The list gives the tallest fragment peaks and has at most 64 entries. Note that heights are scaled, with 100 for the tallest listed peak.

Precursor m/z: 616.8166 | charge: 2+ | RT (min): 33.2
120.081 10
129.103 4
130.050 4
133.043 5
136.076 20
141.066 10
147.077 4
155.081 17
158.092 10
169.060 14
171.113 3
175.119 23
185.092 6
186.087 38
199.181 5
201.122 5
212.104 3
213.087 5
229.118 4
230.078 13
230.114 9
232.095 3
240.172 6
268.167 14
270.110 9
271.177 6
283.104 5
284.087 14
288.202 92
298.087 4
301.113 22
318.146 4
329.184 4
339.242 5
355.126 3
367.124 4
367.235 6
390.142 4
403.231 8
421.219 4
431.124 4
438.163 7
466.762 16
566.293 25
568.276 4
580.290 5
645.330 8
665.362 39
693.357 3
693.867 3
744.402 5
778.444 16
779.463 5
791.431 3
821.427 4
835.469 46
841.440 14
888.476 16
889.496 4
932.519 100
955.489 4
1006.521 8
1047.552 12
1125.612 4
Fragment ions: 136.076 -> Imm-Y | 155.081 -> int(PG) | 158.092 -> a2 | 169.060 -> b2-NH3 | 171.113 -> int(GL) | 175.119 -> y1 | 185.092 -> int(DP-CO) | 186.087 -> b2 | 201.122 -> int(DI-CO) | 213.087 -> int(DP) | 229.118 -> int(DI) | 230.078 -> int(ND) | 268.167 -> int(PGL) | 270.110 -> int(DPG) | 271.177 -> y2-NH3 | 283.104 -> b3-H2O | 284.087 -> b3-NH3 | 288.202 -> y2 | 301.113 -> b3 | 367.235 -> int(PGLV) | 403.231 -> y3 | 438.163 -> b5-NH3 | 466.762 -> y8 2+ | 566.293 -> y4 | 568.276 -> b6 | 665.362 -> y5 | 778.444 -> y6 | 835.469 -> y7 | 932.519 -> y8 | 1047.552 -> y9
Suggested sequence: ANDPGLVYDIR [0.99]
Modifications: none | Elemental formula: C54H85N15O18 | Calculated mass: 1231.6197 Da | Precursor error: -0.9 ppm | Matched intensity: 77% | Bonds covered: 9 of 10 | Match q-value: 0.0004 | Protein match: Subtilisin-like protease (OLEA9_A053508, A0A8S0TDP1) | Precursor neutral mass: 1231.619 Da

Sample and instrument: Origin (species): Olea europaea subsp. europaea. The study develops a workflow to analyse proteins and metabolites secreted by olive embryogenic cultures into their liquid conditioned medium, to explore factors affecting somatic embryogenesis competence. Secreted proteins were concentrated by lyophilization, precipitated, and identified by LC-MS/MS, while metabolites were profiled by NMR against fresh control medium. Recorded for this sample: strain: cultivar Galega vulgar, embryogenic line; material: conditioned culture medium (secretome). Enzymatic digestion was performed using trypsin. Recorded on Orbitrap Exploris 240.